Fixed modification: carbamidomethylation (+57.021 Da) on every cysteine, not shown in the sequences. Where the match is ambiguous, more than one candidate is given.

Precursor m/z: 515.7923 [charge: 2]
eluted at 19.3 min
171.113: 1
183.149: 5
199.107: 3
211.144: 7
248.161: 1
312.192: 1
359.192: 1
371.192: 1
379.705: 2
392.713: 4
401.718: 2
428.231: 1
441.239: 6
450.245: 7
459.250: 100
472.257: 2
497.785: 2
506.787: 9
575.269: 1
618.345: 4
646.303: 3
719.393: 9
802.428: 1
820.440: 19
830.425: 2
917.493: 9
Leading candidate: IPTTTPATTK (0.99)
Mods: none | Molecular formula: C45H79N11O16 | Theoretical neutral mass: 1029.5706 Da | Cleavages seen: 5 of 9 | Neutral mass: 1029.570 Da | Order taken from the database: T5-T8, T9-K10
Peak annotations:
171.113: 1 (int(PT-CO))
183.149: 5 (a2)
199.107: 3 (int(PT))
211.144: 7 (b2)
248.161: 1 (y2)
312.192: 1 (b3)
359.192: 1 (none)
371.192: 1 (int(TTPA))
379.705: 2 (none)
392.713: 4 (none)
401.718: 2 (y8-H2O^2+)
428.231: 1 (none)
441.239: 6 (none)
450.245: 7 (y9-H2O^2+)
459.250: 100 (y9^2+)
472.257: 2 (none)
497.785: 2 (none)
506.787: 9 (parent-H2O^2+)
575.269: 1 (none)
618.345: 4 (y6)
646.303: 3 (none)
719.393: 9 (y7)
802.428: 1 (y8-H2O)
820.440: 19 (y8)
830.425: 2 (none)
917.493: 9 (y9)

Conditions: Sample conditions: run type: standard. Peptide fragmentation: HCD. These are synthetic peptides, not a digest.